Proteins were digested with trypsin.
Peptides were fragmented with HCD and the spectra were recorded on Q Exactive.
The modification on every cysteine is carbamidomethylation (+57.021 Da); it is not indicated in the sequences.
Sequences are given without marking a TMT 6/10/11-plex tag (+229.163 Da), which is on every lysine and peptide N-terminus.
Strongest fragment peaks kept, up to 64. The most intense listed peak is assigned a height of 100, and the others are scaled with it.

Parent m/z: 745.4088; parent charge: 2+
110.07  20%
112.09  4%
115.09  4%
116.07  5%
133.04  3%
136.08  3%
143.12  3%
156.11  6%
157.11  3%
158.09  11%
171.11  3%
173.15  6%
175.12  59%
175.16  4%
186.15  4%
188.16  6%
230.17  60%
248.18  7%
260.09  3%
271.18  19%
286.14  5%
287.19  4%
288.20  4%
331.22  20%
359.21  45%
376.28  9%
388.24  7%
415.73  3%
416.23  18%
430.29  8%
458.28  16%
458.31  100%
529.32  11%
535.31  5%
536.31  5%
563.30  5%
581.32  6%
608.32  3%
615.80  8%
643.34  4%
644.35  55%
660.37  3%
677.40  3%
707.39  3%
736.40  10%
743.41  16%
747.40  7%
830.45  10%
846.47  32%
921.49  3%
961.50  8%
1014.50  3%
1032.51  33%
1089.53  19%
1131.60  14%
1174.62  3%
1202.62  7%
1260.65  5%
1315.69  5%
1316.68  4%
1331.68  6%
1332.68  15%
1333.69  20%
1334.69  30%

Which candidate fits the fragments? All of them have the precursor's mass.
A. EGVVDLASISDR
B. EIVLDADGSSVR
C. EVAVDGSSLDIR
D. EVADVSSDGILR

Candidate D: EVADVSSDGILR. Matches among the b and y ions: 5 for A, 4 for B, 12 for C and 18 for D.

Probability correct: 0.99
Ions assigned: 112.09 imm(R-NH3), 143.12 VA-CO internal, 157.11 y(1)-H2O, 158.09 y(1)-NH3, 171.11 VA internal, 175.12 y(1), 230.17 cleaved tag, 260.09 SDG internal, 271.18 y(2)-NH3, 286.14 VAD internal, 288.20 y(2), 331.22 a(1), 359.21 b(1), 430.29 a(2), 458.28 b(2), 458.31 y(4), 529.32 b(3), 643.34 y(6)-NH3, 644.35 b(4), 660.37 y(6), 736.40 precursor-H2O^2, 743.41 b(5), 747.40 y(7), 830.45 b(6), 846.47 y(8), 961.50 y(9), 1014.50 b(8)-H2O, 1032.51 b(8), 1089.53 b(9), 1131.60 y(11), 1174.62 a(10), 1202.62 b(10), 1315.69 b(11)